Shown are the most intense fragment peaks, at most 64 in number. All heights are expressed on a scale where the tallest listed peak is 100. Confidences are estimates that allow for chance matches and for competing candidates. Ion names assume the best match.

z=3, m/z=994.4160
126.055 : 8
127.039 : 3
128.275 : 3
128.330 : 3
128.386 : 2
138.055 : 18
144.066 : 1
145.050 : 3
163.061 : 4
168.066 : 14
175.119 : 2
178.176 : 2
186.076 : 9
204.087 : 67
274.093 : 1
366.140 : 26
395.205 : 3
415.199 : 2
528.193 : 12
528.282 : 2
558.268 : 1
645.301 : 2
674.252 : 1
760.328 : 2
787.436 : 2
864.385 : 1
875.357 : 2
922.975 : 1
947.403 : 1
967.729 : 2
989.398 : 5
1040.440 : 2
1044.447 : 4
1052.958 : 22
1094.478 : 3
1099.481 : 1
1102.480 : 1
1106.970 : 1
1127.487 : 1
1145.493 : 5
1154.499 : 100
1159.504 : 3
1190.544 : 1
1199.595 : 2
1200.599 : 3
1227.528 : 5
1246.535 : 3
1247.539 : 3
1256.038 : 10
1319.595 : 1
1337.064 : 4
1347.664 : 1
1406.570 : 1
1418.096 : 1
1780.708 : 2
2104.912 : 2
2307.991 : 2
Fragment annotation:
175.119 y1 +R
395.205 y3 +GY
558.268 y4 +Y
645.301 y5 +S
760.328 y6 +D
875.357 y7 +D
989.398 y8 +N
1102.480 y9 +L
1159.504 y10 +G
1246.535 y11 +S
1406.570 y12 +C[+57.0215]
415.199 b3 +LDW
528.282 b4 +L
1099.481 b10-NH3
138.055 HexNAc fragment oxonium
144.066 HexNAc fragment oxonium
168.066 HexNAc-2H2O oxonium
186.076 HexNAc-H2O oxonium
204.087 HexNAc oxonium
366.140 HexHexNAc oxonium
528.193 Hex2HexNAc oxonium
1052.958 Y0++
1154.499 Y1++
1227.528 Y1+Fuc++
1256.038 Y2++
1337.064 Y3++
1418.096 Y4++
2104.912 Y0
2307.991 Y1
1247.539 y11 13C
Putative peptide: LDWLGN[+876.3223]C[+57.0215]SGLNDDSYGYR
Confidence: probable
Modifications: an N-glycan of composition HexNAc2Hex2Fuc1 on N6 and carbamidomethylation on C7
Mass error: +2.8 ppm
Explained intensity: 83%
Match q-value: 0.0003
From protein: Sodium/potassium-transporting ATPase subunit beta-1 (Atp1b1, P14094)
Residues: 153-170
Taxon: Mus musculus
Neutral mass: 2980.226 Da
Stretches of unproven order: L1-W3, G5-N6, G16-Y17

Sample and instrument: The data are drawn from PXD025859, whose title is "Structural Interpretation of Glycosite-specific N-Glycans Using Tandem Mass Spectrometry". Enzyme used for proteolysis: trypsin. Precursors were fragmented using HCD; instrument: Orbitrap Fusion Lumos.